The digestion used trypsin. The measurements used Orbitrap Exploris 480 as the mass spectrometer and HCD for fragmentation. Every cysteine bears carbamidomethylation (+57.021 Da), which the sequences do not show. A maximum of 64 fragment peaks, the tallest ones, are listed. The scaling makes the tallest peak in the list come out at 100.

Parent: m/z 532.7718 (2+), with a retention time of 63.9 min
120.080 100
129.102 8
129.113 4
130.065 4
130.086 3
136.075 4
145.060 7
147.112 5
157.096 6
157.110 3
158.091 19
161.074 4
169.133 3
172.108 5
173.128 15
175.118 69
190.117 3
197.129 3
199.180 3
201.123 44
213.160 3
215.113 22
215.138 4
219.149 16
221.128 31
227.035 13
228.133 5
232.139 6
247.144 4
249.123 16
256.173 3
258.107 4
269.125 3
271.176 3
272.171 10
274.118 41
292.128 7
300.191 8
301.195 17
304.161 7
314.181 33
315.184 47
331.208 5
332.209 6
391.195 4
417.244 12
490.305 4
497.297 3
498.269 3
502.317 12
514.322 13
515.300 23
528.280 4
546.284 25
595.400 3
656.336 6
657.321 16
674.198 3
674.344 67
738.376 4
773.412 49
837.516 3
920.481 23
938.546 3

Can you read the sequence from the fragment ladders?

Precursor m/z 532.7718 at 2+ works out to 1063.529 Da neutral mass.

y series from the C-terminal end, starting value H2O + H+ (19.018):
y1 175.118: +156.100 = R
y2 304.161: +129.043 = E
y3 417.244: +113.083 = L/I
y4 546.284: +129.040 = E
y5 674.344: +128.060 = Q
y6 773.412: +99.068 = V
y7 920.481: +147.069 = F
From: last y ion; to: whole peptide (MH+); difference: 144.06 = possibly G + S

b fragments, read from the N-terminus, starting with one proton (1.007):
b ion 145.060: +144.053 = possibly G + S
b ion 292.128: +147.068 = F
b ion 391.195: +99.067 = V

What the steps support is {144.053}FVQELER; they leave the rest open. Each L may be isoleucine.

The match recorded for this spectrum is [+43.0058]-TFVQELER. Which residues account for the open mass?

Gap 144.053 -> [+43.0058]-T (144.053)
Whole peptide: calculated 1063.530 Da, measured 1063.529.

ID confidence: 90%
Ions assigned: 120.080 [immonium F]; 175.118 [y1]; 674.344 [y5]; 773.412 [y6]; 274.118 [b2-H2O]; 546.284 [y4]; 920.481 [y7]; 158.091 [y1-NH3]; 219.149 [FV-CO internal]; 657.321 [y5-NH3]; 417.244 [y3]; 292.128 [b2]; 145.060 [b1]; 304.161 [y2]; 656.336 [y5-H2O]; 228.133 [VQ internal]; 391.195 [b3]; 258.107 [QE internal]; 129.113 [immonium R]; 528.280 [y4-H2O]; 247.144 [FV internal]